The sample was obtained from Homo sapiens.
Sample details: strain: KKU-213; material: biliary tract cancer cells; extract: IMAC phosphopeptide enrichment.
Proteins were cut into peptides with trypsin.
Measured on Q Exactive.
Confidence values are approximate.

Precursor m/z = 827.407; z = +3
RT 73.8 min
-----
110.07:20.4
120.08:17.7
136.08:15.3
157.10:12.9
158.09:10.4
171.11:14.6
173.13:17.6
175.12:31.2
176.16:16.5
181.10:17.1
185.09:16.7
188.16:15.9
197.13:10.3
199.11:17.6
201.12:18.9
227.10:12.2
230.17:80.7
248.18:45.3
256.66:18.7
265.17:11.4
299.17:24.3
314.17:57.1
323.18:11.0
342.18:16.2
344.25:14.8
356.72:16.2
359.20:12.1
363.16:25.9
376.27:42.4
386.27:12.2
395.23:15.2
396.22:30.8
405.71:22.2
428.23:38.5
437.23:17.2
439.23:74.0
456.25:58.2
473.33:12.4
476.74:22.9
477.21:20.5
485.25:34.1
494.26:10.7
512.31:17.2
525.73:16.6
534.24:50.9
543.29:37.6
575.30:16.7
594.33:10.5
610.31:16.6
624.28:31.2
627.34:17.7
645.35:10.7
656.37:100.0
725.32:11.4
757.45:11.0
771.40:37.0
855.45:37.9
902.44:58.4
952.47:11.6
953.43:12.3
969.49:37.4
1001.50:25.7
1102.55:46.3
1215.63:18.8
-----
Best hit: [+229.1629]-RGS[+79.9663]DIDNPTLTVMDISPPSR
Match probability: 0.99
Protein match: Mitogen-activated protein kinase kinase kinase 2 (MAP3K2, Q9Y2U5); Organism: Homo sapiens
Interpreted peaks:
175.12  y1
359.20  y3
456.25  y4
543.29  y5
656.37  y6
771.40  y7
902.44  y8
1001.50  y9
1102.55  y10
1215.63  y11
386.27  b1
725.32  b4
363.16  b4^2
953.43  b6
477.21  b6^2
534.24  b7^2
158.09  y1-NH3
342.18  y3-NH3
439.23  y4-NH3
512.31  b3-H3PO4
256.66  b3-H3PO4^2
627.34  b4-H3PO4
314.17  b4-H3PO4^2
855.45  b6-H3PO4
428.23  b6-H3PO4^2
969.49  b7-H3PO4
485.25  b7-H3PO4^2
525.73  b7-NH3^2
624.28  b9-H2O^2
157.10  int. SP-CO
171.11  int. PT-CO
173.13  int. TV-CO
181.10  int. PT-H2O
185.09  int. SP
199.11  int. PT
201.12  int. TV
395.23  int. ISPP
230.17  intact tag